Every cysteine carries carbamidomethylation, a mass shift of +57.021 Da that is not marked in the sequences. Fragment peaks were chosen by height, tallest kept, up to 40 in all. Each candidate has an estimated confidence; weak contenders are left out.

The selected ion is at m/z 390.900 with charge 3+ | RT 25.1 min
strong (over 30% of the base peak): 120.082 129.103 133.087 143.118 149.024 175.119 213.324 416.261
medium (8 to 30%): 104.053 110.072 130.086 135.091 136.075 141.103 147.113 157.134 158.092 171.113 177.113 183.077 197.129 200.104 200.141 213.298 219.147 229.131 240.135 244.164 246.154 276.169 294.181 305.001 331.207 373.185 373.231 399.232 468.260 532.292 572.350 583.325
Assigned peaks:
y1 +R 175.119
y2 +A 246.154
y4 +GL 416.261
y6 +GV 572.350
y1-NH3 158.092
y2-NH3 229.131
y4-NH3 399.232
b2-H2O 240.135
Suggested sequence: EKELVGVGLAR, probability 90%
Elemental formula: C51H91N15O16; Cleavages seen: 4 of 10; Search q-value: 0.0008; Protein's organism: Mycobacterium tuberculosis

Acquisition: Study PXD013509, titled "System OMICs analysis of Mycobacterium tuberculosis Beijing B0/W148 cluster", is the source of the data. Derived from Mycobacterium tuberculosis. The sample: material: cells; medium: Middlebrook 7H9 with OADC; extract: whole-cell lysate, in-gel trypsin digest. Digested with trypsin. Instrument: Q Exactive.